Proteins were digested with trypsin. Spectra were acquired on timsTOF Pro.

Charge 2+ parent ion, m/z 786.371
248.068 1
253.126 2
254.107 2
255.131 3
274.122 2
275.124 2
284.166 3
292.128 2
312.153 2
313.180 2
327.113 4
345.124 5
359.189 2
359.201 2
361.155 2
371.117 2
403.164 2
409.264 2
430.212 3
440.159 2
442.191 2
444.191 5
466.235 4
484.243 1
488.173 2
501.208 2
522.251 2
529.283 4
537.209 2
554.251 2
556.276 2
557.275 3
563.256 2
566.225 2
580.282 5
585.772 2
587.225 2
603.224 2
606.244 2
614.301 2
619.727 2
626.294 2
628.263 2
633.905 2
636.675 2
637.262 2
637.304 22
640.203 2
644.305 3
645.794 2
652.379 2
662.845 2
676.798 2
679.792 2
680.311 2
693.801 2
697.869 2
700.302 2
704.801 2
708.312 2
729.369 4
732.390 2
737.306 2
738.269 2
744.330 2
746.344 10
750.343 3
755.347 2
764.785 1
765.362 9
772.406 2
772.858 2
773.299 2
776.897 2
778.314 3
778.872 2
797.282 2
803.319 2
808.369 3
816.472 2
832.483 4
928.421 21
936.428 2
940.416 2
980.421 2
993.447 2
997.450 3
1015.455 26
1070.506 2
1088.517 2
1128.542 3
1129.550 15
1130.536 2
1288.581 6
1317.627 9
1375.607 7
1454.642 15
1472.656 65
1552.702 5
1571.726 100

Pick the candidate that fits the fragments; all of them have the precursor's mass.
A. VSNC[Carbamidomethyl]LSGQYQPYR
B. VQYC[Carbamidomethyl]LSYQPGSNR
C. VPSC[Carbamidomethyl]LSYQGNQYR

Candidate C, VPSC[Carbamidomethyl]LSYQGNQYR. The b and y ions that match come to 2 for A, 1 for B and 13 for C.

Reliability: firm, 99%
Peak assignments:
mz,ion
248.068,int SC[Carbamidomethyl]
274.122,int C[Carbamidomethyl]L
292.128,int YQ
327.113,int PSC[Carbamidomethyl]-H2O
345.124,int PSC[Carbamidomethyl]
361.155,int SC[Carbamidomethyl]L
444.191,b4
466.235,y3
529.283,a5
557.275,b5
563.256,y4-NH3
580.282,y4
626.294,b6-H2O
637.304,y5
644.305,b6
679.792,y11-NH3++
765.362,y6
928.421,y7
997.450,y8-H2O
1015.455,y8
1128.542,y9
1288.581,y10
1375.607,y11
1454.642,y12-H2O
1472.656,y12
1571.726,p